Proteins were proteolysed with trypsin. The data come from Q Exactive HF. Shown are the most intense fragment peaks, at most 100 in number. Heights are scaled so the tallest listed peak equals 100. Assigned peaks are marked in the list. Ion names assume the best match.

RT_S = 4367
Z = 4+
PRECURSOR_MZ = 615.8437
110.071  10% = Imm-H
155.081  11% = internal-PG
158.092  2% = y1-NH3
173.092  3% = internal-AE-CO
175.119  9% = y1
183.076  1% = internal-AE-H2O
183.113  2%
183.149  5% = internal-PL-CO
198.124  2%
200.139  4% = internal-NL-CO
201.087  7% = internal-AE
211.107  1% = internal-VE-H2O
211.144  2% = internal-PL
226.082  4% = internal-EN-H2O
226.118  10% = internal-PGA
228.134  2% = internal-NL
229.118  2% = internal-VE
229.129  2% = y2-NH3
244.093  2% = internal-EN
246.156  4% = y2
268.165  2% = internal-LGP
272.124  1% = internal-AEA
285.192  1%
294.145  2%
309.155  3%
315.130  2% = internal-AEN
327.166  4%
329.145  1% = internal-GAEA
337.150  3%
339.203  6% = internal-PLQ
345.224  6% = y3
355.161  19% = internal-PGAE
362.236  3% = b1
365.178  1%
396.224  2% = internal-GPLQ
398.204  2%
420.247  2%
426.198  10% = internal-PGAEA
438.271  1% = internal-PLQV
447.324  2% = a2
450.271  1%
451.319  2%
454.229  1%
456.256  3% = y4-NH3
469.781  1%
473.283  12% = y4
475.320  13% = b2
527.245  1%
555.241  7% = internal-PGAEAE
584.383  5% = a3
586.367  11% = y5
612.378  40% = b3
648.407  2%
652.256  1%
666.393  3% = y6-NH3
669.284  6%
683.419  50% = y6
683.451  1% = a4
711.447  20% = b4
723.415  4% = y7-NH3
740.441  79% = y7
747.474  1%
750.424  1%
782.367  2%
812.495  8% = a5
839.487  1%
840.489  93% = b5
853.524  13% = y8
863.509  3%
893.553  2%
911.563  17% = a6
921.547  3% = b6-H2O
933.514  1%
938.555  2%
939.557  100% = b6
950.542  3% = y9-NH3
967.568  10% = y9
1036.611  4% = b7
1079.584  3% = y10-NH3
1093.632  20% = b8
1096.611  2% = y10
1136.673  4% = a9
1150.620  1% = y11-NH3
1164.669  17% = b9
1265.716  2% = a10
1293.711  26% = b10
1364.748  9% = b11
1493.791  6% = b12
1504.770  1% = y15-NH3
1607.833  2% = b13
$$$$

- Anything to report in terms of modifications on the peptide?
  Yes. The peptide carries the following: a TMTpro tag on the N-terminus.

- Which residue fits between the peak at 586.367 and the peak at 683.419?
  The observed gap, 97.052, agrees with the residue mass of proline (P), 97.053.

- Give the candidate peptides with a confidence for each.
  (+304.21)-GIHVEVPGAEAENLGPLQVAR
Confidence in the match: 0.99
Alternative assignments: nothing close

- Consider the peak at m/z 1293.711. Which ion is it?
  At m/z 1293.711: b10, corresponding to the first 10 residues (GIHVEVPGAE), charge 1+.

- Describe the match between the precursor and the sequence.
  Theoretical m/z = 615.8437, thus error = 0.0 ppm.

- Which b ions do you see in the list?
  b1, b2, b3, b4, b5, b6, b7, b8, b9, b10, b11, b12 and b13.

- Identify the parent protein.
  Electron transfer flavoprotein subunit beta (Etfb, Q68FU3), residues 86 to 106.